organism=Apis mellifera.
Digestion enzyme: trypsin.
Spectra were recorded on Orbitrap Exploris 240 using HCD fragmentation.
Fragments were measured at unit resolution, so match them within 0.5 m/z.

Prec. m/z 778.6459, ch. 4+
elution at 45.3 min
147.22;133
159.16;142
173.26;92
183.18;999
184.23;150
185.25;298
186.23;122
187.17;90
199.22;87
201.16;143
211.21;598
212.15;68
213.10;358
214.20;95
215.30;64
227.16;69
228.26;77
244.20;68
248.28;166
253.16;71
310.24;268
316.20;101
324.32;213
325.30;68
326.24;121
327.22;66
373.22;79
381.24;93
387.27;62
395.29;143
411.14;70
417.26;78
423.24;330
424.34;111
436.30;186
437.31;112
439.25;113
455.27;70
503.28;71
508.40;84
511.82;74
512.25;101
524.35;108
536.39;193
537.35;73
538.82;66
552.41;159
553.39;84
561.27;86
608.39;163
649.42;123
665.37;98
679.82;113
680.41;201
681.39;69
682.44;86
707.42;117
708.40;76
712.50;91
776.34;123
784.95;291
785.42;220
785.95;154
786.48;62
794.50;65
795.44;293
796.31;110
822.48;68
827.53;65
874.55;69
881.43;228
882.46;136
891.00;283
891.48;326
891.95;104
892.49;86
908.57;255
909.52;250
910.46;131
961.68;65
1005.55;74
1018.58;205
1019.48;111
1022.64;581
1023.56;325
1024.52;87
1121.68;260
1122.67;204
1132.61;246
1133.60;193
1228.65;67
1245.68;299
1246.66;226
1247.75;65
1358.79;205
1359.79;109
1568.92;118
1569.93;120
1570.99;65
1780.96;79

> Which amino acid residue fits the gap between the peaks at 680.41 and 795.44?
Taking the difference yields 115.03, in agreement with aspartate (D), residue mass 115.03.

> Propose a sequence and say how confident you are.
LSDVHQDLNVPIPDPIILNHSENDSTTK
How sure: 99%

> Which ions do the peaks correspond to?
147.22 → y1
173.26 → a2
183.18 → b2-H2O
201.16 → b2
248.28 → y2
316.20 → b3
387.27 → a4
436.30 → y4
511.82 → b9^2
524.35 → a5
552.41 → b5
665.37 → y6
680.41 → b6
681.39 → b6 13C
784.95 → y14^2
794.50 → y7
795.44 → b7
796.31 → b7 13C
881.43 → y8
882.46 → y8 13C
891.00 → y16^2
908.57 → b8
1005.55 → b9-NH3
1018.58 → y9
1019.48 → y9 13C
1022.64 → b9
1023.56 → b9 13C
1121.68 → b10
1122.67 → b10 13C
1132.61 → y10
1133.60 → y10 13C
1228.65 → y11-NH3
1245.68 → y11
1246.66 → y11 13C
1358.79 → y12
1359.79 → y12 13C
1568.92 → y14
1569.93 → y14 13C
1780.96 → y16